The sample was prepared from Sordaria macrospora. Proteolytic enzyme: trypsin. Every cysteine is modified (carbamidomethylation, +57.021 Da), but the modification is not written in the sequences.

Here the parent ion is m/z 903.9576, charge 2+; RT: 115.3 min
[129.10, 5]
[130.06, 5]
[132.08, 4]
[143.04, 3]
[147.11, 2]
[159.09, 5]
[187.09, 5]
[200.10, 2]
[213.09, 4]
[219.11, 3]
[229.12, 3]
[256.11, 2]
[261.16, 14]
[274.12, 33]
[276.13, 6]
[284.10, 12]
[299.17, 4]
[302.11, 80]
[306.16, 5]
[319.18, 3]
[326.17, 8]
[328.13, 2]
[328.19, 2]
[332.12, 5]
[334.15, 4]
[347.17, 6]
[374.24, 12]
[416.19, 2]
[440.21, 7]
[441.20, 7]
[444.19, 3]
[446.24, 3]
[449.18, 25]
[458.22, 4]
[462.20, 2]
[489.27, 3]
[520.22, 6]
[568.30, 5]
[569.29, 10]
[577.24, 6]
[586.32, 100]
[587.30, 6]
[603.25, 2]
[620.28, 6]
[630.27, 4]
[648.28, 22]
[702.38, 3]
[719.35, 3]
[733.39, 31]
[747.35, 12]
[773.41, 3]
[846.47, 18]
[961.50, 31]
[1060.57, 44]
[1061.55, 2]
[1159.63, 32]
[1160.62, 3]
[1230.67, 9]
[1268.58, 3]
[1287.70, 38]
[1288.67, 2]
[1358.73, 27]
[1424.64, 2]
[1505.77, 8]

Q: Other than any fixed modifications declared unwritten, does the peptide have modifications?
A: No, none.

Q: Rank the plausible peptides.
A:
#1 DWFAGAVVDLFPDLNK | 0.99

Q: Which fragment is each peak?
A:
  129.10 y1-H2O
  147.11 y1
  159.09 imm. W
  200.10 internal-AGA
  213.09 internal-PD
  219.11 internal-FA
  229.12 internal-DL
  261.16 y2
  274.12 a2
  276.13 internal-FAG
  284.10 b2-H2O
  299.17 internal-AGAV
  302.11 b2
  326.17 internal-PDL
  328.19 internal-VDL
  347.17 internal-FAGA
  374.24 y3
  440.21 internal-PDLN
  449.18 b3
  489.27 y4
  520.22 b4
  568.30 y5-H2O
  569.29 y5-NH3
  577.24 b5
  586.32 y5
  620.28 a6
  630.27 b6-H2O
  648.28 b6
  719.35 a7
  733.39 y6
  747.35 b7
  846.47 y7
  961.50 y8
  1060.57 y9
  1159.63 y10
  1230.67 y11
  1287.70 y12
  1358.73 y13

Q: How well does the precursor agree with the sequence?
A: Error in ppm: +1.0 (calculated m/z 903.9567).